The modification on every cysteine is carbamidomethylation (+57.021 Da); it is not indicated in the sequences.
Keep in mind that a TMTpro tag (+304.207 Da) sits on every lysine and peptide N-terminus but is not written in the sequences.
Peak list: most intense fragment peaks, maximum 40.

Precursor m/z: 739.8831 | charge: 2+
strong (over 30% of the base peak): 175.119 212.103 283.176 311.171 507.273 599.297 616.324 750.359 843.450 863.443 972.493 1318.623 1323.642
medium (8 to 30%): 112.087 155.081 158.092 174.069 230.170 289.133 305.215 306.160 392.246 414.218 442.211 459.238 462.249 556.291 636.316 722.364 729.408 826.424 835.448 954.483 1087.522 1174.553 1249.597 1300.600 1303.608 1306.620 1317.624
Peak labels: y1 at 175.119, y2 at 306.160, y4 at 462.249, y6 at 616.324, y7 at 729.408, y8 at 843.450, y9 at 972.493, y10 at 1087.522, b1 at 392.246, b2 at 507.273, b3 at 636.316, b4 at 750.359, b5 at 863.443, y1-NH3 at 158.092, y2-NH3 at 289.133, y6-NH3 at 599.297, y8-NH3 at 826.424, y9-H2O at 954.483, a4 at 722.364, a5 at 835.448, int(PG) at 155.081, int(PGG) at 212.103, int(PGGV) at 311.171, int(PGGVM) at 442.211, R-NH3 immonium at 112.087, intact tag at 305.215
Shortlist:
- SDENIPGGVMR (high)
Modified residues: only the fixed ones
Molecular formula: C55[13C]7H104N16[15N]2O21S
Error: -0.2 ppm
Matched intensity: 70%
Bond coverage: 8 of 10
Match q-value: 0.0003
Source protein: Carboxypeptidase D (CPD, O75976)
Residues: 1144-1154
Measured neutral mass: 1477.752 Da

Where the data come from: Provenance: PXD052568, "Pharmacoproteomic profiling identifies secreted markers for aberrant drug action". The sample under study is from Homo sapiens. Sample conditions: strain: HepaRG. Protease for the digest: trypsin.